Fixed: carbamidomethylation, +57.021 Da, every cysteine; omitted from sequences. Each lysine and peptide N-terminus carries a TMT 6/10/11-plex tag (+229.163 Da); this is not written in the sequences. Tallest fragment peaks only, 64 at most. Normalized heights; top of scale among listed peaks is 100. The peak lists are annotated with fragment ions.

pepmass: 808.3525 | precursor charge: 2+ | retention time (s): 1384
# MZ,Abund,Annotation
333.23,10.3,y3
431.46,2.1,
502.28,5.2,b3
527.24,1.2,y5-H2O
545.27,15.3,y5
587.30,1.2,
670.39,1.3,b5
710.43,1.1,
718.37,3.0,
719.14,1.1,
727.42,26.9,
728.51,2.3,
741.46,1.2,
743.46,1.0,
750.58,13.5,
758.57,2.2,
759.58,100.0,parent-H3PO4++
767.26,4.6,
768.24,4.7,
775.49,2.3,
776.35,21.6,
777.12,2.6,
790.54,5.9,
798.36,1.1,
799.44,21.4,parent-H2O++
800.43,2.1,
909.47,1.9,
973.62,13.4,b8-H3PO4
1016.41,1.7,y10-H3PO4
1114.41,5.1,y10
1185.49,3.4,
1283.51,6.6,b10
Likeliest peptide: NSAPASM(ox)S(ph)PDGTR, probability 85% / NSAPAS(ph)M(ox)SPDGTR, probability 10%
The doubt is over which residue is modified.
Modifications: oxidation on M7 and phosphorylation on S8; Monoisotopic mass: 1614.6912 Da; Precursor error: -0.5 ppm; Share of listed intensity explained: 63%; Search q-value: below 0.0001; From protein: Dedicator of cytokinesis protein 4 (Dock4, P59764); Protein positions: 1622-1634; Organism: Mus musculus; Precursor neutral mass: 1614.690 Da; Order taken from the database: N1-A3, P4-A5, S6-S8, P9-D10, G11-R13

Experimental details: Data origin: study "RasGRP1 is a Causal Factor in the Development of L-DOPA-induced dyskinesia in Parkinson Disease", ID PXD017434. The sample derives from Mus musculus. Sample conditions: material: striatum; treatment: L-DOPA; extract: phosphopeptide enrichment (Fe-NTA). For digestion, trypsin was used. Acquired on Orbitrap Fusion with CID. Fragment masses are of low resolution, good to about 0.5 m/z.